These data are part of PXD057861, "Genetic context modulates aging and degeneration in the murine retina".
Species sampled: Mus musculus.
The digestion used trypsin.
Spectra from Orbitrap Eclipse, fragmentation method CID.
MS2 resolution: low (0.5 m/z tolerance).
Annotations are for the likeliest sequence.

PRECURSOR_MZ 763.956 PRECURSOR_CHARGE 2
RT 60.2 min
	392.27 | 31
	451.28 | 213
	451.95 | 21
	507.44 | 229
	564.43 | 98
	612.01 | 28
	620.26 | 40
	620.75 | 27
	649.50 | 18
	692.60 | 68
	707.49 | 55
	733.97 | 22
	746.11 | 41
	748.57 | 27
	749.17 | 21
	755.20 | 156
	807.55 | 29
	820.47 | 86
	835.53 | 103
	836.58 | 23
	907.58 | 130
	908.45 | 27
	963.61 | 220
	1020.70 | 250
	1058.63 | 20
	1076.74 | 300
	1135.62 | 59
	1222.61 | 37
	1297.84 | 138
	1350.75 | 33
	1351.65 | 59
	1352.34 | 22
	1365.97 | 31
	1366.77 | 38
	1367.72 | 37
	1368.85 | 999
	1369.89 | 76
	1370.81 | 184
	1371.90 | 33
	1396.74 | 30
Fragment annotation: 451.28 -> y1, 564.43 -> y2, 692.60 -> y3, 820.47 -> y5, 907.58 -> y6, 1020.70 -> y7, 1135.62 -> y8, 392.27 -> b1, 507.44 -> b2, 620.26 -> b3, 707.49 -> b4, 835.53 -> b6, 963.61 -> b7, 1076.74 -> b8, 1058.63 -> b8-18, 807.55 -> a6, 755.20 -> precursor-18^2+, 836.58 -> b6 iso1, 908.45 -> y6 iso1
Rank 1: (tmtpro)-SDLSGAQIK(tmtpro) - 99%
Formula: C54[13C]14H117N13[15N]4O21 | Share of listed intensity explained: 53% | Cleavages seen: 7 of 8 | Protein: Lamin-B1 (Lmnb1, P14733) | Protein's organism: Mus musculus | Observed mass: 1525.897 Da | Stretches of unproven order: G5-A6